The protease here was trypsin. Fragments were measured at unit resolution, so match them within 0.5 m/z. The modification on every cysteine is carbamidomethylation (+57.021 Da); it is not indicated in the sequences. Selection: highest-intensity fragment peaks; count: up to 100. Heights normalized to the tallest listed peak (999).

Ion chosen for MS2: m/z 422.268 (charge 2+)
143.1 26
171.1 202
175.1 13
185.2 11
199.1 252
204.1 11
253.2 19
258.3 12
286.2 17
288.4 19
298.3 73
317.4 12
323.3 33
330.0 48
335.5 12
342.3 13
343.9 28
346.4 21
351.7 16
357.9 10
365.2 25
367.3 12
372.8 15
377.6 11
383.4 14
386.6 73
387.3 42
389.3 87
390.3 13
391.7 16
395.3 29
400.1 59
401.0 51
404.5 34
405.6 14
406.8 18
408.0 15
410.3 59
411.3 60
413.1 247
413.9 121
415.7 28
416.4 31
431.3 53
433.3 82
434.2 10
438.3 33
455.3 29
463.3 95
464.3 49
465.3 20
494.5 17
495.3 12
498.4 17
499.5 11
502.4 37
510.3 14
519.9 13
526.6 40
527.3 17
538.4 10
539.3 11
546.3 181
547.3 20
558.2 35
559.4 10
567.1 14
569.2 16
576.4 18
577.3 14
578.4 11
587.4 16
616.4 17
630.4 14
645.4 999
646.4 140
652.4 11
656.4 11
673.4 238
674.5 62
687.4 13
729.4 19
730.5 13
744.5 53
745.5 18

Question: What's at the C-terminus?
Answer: K = lysine.

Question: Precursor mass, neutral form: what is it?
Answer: In daltons, 842.521, from (m/z − 1.00728) × 2.

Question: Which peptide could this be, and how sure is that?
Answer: {"VVVLSAAGK": 0.99}

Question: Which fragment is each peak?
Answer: 171.1 is a2; 199.1 is b2; 298.3 is b3; 323.3 is y7^2; 346.4 is y4; 411.3 is b4; 413.1 is p-18^2; 433.3 is y5; 434.2 is y5+i; 546.3 is y6; 547.3 is y6+i; 645.4 is y7; 646.4 is y7+i; 744.5 is y8; 745.5 is y8+i